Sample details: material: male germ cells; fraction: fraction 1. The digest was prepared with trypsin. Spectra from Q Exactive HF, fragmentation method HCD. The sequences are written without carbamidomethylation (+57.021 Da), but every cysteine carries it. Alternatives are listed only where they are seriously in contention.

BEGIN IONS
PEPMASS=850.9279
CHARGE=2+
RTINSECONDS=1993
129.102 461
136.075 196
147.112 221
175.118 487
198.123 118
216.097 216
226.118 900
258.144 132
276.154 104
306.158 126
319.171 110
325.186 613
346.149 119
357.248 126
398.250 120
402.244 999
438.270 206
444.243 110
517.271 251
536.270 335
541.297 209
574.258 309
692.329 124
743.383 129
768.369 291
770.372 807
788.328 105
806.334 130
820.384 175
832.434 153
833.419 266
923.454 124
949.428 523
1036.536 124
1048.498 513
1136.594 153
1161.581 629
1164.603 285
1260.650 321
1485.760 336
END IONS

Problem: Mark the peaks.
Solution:
175.118 → y1 +R
319.171 → y3 +SG
692.329 → y7
820.384 → y8 +Q
949.428 → y9 +E
1048.498 → y10 +V
1161.581 → y11 +L
1260.650 → y12 +V
1485.760 → y14 +PQ
743.383 → y14^2
216.097 → b2 +SQ
325.186 → internal-PQV
438.270 → internal-PQVL

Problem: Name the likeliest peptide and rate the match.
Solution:
1) SQPQVLVEQSQSASGR | confident

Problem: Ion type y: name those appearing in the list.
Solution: y1, y3, y7, y8, y9, y10, y11, y12 and y14.